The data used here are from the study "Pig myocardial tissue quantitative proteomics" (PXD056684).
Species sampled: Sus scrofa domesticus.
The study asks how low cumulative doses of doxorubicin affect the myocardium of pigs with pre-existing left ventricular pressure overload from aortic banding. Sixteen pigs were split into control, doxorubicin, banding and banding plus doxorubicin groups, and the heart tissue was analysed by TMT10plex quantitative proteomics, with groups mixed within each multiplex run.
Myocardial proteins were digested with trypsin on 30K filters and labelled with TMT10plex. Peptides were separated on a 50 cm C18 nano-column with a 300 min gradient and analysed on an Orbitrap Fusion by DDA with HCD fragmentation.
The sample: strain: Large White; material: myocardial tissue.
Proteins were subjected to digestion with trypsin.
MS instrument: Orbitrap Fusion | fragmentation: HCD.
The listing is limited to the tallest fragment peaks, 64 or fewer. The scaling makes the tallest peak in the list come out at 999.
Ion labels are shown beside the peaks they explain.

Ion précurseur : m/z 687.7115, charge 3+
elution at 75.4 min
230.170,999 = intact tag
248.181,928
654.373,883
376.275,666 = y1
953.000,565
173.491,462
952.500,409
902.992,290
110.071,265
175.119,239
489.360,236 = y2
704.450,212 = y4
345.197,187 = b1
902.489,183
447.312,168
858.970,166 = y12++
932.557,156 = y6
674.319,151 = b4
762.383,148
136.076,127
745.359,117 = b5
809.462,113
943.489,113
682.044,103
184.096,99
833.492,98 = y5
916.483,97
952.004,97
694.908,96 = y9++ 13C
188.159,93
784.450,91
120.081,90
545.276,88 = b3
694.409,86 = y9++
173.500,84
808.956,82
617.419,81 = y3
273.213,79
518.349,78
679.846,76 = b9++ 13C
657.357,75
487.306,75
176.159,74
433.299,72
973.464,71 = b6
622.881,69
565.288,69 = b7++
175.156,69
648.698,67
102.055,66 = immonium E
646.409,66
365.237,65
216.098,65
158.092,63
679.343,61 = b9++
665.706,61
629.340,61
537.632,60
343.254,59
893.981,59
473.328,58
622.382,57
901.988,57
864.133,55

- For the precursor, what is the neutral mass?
  A neutral mass of 2060.113 Da follows from (m/z − 1.00728) × 3.

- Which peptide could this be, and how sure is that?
  1) [TMT6plex]-DAEEAK[Succinyl]RVESQLK[TMT6plex] - 85%
2) anything else - 15%

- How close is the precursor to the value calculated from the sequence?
  Taking 687.7125 as the calculated m/z, the error equals -1.4 ppm.

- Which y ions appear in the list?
  y1, y2, y3, y4, y5, y6, y9 and y12.

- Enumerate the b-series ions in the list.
  b1, b3, b4, b5, b6, b7 and b9.